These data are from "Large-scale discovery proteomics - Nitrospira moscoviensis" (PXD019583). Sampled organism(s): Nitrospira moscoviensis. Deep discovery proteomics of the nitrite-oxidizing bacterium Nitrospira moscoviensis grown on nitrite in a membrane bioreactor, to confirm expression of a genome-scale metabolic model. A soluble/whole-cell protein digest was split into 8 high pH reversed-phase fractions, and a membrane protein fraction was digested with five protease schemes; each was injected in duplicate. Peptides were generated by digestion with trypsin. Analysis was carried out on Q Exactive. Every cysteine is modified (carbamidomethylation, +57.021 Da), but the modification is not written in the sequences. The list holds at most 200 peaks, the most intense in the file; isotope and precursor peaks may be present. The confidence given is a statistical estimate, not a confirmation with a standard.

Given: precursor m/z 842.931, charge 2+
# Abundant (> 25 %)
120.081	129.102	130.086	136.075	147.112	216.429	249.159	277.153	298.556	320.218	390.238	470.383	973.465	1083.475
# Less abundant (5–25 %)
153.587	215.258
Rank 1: YLLLVHHDEEAFAK (90%)
Modifications: none; Calculated monoisotopic mass: 1683.8621 Da; Explained intensity: 72%
Labelled peaks: 120.081 immonium F | 129.102 y1-H2O | 130.086 y1-NH3 | 136.075 immonium Y | 147.112 y1 | 249.159 a2 | 277.153 b2 | 390.238 b3 | 1083.475 y9